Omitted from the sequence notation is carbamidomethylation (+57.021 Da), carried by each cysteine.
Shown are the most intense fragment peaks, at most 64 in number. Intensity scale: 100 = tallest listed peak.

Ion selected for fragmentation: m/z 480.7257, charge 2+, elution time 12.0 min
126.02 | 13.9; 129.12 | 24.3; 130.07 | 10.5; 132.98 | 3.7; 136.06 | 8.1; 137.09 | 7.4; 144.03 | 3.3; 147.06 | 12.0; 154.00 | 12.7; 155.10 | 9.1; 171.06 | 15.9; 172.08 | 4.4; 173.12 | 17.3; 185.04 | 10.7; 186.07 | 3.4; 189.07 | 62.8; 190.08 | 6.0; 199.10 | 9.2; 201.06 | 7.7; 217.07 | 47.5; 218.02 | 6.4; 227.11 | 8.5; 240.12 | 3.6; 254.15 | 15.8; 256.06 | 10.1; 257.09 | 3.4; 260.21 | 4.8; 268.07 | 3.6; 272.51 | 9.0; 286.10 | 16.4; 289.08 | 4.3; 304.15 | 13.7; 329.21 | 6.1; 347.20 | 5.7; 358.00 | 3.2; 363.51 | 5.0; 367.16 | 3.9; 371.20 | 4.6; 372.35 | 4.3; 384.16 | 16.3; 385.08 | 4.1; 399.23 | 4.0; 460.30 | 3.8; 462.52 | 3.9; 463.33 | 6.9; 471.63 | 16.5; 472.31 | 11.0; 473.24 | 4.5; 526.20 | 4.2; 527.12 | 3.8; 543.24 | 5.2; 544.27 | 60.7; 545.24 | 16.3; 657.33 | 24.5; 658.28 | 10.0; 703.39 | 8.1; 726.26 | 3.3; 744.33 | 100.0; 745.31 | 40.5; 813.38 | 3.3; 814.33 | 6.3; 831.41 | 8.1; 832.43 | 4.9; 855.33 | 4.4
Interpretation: SESLCQAR[+10.0083]
Est. probability: 0.99
Chemical formula: C30[13C]6H63N9[15N]4O15S; Error: -0.2 ppm; Share of listed intensity explained: 62%; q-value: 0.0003; Source protein: Serine hydroxymethyltransferase, mitochondrial (SHM1, P37292); Neutral mass: 959.437 Da
Annotated peaks: y6+ (744.33) | a2+ (189.07) | y4+ (544.27) | b2+ (217.07) | y6+ isotope (745.31) | y5+ (657.33) | p-H2O++ (471.63) | b3-H2O+ (286.10) | y3+ (384.16) | y4+ isotope (545.24) | b3+ (304.15) | y1+ (185.04) | y2+ (256.06) | y5+ isotope (658.28) | b2-H2O+ (199.10) | y4++ (272.51) | y5++ (329.21) | y7-H2O+ (855.33) | y4-H2O+ (526.20) | y3+ isotope (385.08) | b4-H2O+ (399.23) | y3-NH3+ (367.16) | y6-H2O+ (726.26)

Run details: The sample analysed here came from Saccharomyces cerevisiae. The enzyme used for digestion was trypsin. The instrument was Orbitrap Fusion, and the fragmentation method was HCD. Fragment masses are of low resolution, good to about 0.5 m/z.